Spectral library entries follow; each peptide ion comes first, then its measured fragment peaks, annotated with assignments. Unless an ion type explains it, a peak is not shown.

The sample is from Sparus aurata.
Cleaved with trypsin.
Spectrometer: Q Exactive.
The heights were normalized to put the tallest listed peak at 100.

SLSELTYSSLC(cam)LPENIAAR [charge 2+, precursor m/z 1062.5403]
173.129: 12 "a2" / 175.119: 15 "y1" / 201.123: 14 "b2" / 215.139: 5 "internal-LT"
217.082: 12 "internal-SE" / 246.156: 5 "y2" / 270.145: 11 "b3-H2O" / 274.122: 5 "internal-LC(cam)"
288.155: 5 "b3" / 312.154: 7 "internal-LSE-H2O" / 317.193: 14 "y3" / 330.166: 10 "internal-LSE"
399.188: 18 "b4-H2O" / 417.198: 8 "b4" / 431.214: 4 "internal-SELT" / 512.272: 7 "b5-H2O"
530.281: 4 "b5" / 544.321: 12 "y5" / 613.317: 9 "b6-H2O" / 631.329: 5 "b6"
753.390: 6 "y7-NH3" / 770.415: 100 "y7" / 776.383: 7 "b7-H2O" / 863.413: 5 "b8-H2O"
883.499: 34 "y8" / 1043.530: 57 "y9" / 1156.615: 26 "y10" / 1243.647: 40 "y11"
1330.679: 72 "y12" / 1493.741: 43 "y13" / 1594.786: 45 "y14" / 1707.871: 5 "y15"
Estimated probability: 99%